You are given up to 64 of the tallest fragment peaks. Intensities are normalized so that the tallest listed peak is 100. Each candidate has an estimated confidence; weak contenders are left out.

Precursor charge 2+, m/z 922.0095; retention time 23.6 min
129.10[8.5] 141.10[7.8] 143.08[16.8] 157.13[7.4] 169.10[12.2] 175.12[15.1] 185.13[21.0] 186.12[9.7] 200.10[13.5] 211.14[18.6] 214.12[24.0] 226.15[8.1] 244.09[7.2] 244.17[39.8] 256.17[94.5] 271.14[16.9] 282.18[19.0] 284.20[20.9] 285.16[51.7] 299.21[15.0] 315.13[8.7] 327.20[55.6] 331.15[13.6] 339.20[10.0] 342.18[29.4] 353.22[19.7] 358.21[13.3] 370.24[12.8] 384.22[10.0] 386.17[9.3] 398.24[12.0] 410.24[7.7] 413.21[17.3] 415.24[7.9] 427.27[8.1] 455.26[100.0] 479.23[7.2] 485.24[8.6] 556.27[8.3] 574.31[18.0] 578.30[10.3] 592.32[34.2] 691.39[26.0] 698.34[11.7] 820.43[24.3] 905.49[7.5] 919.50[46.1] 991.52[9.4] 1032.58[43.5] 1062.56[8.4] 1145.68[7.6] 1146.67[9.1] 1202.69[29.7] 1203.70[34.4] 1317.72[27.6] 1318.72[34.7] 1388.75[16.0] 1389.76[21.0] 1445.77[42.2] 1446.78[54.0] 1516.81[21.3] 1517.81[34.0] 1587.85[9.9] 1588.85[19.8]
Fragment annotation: 244.17 y2 +PK, 358.21 y3 +N, 592.32 y5 +HP, 691.39 y6 +V, 820.43 y7 +E, 919.50 y8 +V, 1032.58 y9 +I, 1145.68 y10 +L, 1202.69 y11 +G, 1317.72 y12 +D, 1445.77 y14 +GA, 1516.81 y15 +A, 1587.85 y16 +A, 143.08 b2 +AA, 256.17 b3 +I, 327.20 b4 +A, 398.24 b5 +A, 455.26 b6 +G, 698.34 b9 +ADG, 1388.75 b15, 129.10 y1-H2O, 226.15 y2-H2O, 299.21 a4, 370.24 a5, 427.27 a6, 157.13 AI-CO internal, 185.13 AI internal, 200.10 AAG internal, 244.09 GAD internal, 271.14 AAGA internal, 284.20 GLI internal, 315.13 AGAD internal, 1146.67 y10 iso1, 1203.70 y11 iso1, 1318.72 y12 iso1, 1389.76 b15 iso1, 1446.78 y14 iso1, 1517.81 y15 iso1
Possible sequences: {"AAIAAGADGLIVEVHPNPK": "confident, 99%"}
Chemical formula: C82H135N23O25
Theoretical neutral mass: 1841.9999 Da
Precursor error: +2.4 ppm
Explained intensity: 73%
Bond coverage: 16 of 18
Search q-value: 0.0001
Source protein: Phospho-2-dehydro-3-deoxyheptonate aldolase (Cthe_1795, A3DGD7)
Position in protein: 286-304
Species: Acetivibrio thermocellus
Order taken from the database: P18-K19

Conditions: Conditions of this sample: organism: SEM1b microbial consortium (Ruminiclostridium thermocellum, Coprothermobacter proteolyticus, Methanothermobacter thermautotrophicus and others); material: cells from culture; medium: spruce cellulose medium; time: 13 h. Protease for the digest: trypsin. MS/MS on Q Exactive, fragmentation by HCD.